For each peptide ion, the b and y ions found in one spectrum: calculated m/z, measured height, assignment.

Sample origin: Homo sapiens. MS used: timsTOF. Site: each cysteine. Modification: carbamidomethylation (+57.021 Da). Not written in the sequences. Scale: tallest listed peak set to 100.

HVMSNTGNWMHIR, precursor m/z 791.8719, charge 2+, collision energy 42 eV
368.175 100 b3
556.302 42 y4
569.250 92 b5
1014.494 78 y8
1128.537 67 y9
1158.482 51 b10
1215.569 43 y10

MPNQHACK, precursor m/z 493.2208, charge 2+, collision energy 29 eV
307.143 54 y2
343.143 19 b3
378.181 100 y3
515.240 78 y4
643.298 39 y5
757.341 36 y6
854.394 54 y7

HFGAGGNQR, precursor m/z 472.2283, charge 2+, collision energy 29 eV
285.135 43 b2
527.236 23 b6
531.263 3 y5
602.300 8 y6
641.279 14 b7
659.322 75 y7
769.338 25 b8
806.390 100 y8

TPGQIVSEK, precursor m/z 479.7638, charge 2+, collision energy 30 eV
363.187 48 y3
384.188 24 b4
462.256 100 y4
497.272 12 b5
575.340 8 y5
596.340 24 b6
683.372 44 b7
703.398 24 y6
760.420 89 y7
812.415 29 b8
857.473 52 y8

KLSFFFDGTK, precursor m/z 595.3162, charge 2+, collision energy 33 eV
476.287 100 b4
567.277 47 y5
714.346 32 y6
861.414 60 y7
885.451 60 b7
942.472 57 b8
948.446 36 y8
1043.520 16 b9
1061.530 24 y9

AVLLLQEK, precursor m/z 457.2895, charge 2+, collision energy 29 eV
276.155 49 y2
284.197 70 b3
404.214 100 y3
517.298 72 y4
630.382 82 y5
743.466 72 y6

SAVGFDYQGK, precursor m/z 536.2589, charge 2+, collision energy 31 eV
315.166 62 b4
332.193 28 y3
495.256 27 y4
610.283 15 y5
757.352 41 y6
814.373 100 y7
913.441 7 y8

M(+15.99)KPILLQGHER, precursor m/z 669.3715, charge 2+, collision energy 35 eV
276.138 85 b2
441.220 68 y3
498.242 100 y4
599.359 93 b5
626.300 52 y5
712.443 85 b6
739.385 30 y6
840.501 42 b7
852.469 41 y7
965.553 85 y8
1062.605 68 y9